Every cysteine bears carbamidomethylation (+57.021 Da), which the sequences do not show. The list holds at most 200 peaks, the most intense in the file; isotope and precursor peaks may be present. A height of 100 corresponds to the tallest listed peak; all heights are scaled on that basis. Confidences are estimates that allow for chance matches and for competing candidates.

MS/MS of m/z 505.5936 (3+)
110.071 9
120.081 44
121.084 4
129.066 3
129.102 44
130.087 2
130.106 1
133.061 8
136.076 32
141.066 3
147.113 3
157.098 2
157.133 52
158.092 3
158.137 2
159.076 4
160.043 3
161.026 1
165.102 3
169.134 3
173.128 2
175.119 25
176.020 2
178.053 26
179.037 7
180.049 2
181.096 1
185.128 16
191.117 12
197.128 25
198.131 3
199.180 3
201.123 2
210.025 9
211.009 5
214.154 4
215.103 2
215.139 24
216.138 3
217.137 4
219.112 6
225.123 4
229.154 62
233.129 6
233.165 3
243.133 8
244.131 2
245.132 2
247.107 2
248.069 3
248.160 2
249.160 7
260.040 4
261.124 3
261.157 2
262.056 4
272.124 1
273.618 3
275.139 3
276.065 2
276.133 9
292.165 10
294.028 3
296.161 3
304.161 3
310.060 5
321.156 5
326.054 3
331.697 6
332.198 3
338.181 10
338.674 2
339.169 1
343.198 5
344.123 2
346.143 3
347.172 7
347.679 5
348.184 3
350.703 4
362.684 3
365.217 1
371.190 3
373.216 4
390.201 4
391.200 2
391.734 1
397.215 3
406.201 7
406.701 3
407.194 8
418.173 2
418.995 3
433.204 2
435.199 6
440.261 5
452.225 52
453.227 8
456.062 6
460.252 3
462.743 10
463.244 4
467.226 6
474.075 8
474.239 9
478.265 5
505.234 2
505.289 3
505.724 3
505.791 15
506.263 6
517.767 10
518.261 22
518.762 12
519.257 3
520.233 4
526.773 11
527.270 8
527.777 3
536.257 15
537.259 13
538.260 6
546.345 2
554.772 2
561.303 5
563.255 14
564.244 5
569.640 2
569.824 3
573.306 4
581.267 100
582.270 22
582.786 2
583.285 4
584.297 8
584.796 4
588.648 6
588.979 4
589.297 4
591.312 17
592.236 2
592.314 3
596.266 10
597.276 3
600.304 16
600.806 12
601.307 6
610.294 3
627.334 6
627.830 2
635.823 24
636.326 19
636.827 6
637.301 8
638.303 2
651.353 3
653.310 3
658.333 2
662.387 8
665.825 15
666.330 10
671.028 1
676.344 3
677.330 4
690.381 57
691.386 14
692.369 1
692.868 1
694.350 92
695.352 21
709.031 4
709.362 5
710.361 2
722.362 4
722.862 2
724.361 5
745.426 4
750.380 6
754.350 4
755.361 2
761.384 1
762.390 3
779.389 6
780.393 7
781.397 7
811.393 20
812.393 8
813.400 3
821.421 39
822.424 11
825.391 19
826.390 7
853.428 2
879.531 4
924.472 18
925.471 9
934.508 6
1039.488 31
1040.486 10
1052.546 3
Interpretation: ALYKDVMLENYR 0.99
Molecular formula: C68H107N17O20S; Error: -0.6 ppm; Backbone bonds with an ion: 11 of 11; Observed mass: 1513.759 Da
Fragment matches:
175.119: y1
338.181: y2
452.225: y3
581.267: y4
694.350: y5
347.679: y5++
825.391: y6
1039.488: y8
584.297: y9++
665.825: y10++
722.362: y11++
185.128: b2
591.312: b5
296.161: b5++
690.381: b6
821.421: b7
934.508: b8
589.297: b10++
158.092: y1-NH3
321.156: y2-NH3
435.199: y3-NH3
563.255: y4-H2O
564.244: y4-NH3
676.344: y5-H2O
677.330: y5-NH3
338.674: y5-H2O++
339.169: y5-NH3++
573.306: b5-H2O
157.133: a2
662.387: a6
215.103: internal-DV
215.139: internal-LE-CO
217.137: internal-ML-CO
225.123: internal-LE-H2O
243.133: internal-LE
244.131: internal-KD
245.132: internal-ML
292.165: internal-YK
343.198: internal-KDV
346.143: internal-DVM
407.194: internal-YKD
474.239: internal-KDVM
506.263: internal-YKDV
136.076: immonium Y
158.137: a2 isotope
348.184: y5++ isotope
453.227: y3 isotope
582.270: y4 isotope
584.796: y9++ isotope
592.314: b5 isotope
666.330: y10++ isotope
691.386: b6 isotope
695.352: y5 isotope
722.862: y11++ isotope
822.424: b7 isotope
826.390: y6 isotope
1040.486: y8 isotope

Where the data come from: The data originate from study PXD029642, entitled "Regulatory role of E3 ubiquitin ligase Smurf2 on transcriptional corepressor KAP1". The sample originates from Homo sapiens. Sample conditions: strain: HEK293T; material: cells; genotype: FLAG-KAP1 overexpression. Protease used: trypsin. Spectra were recorded on Q Exactive using HCD fragmentation.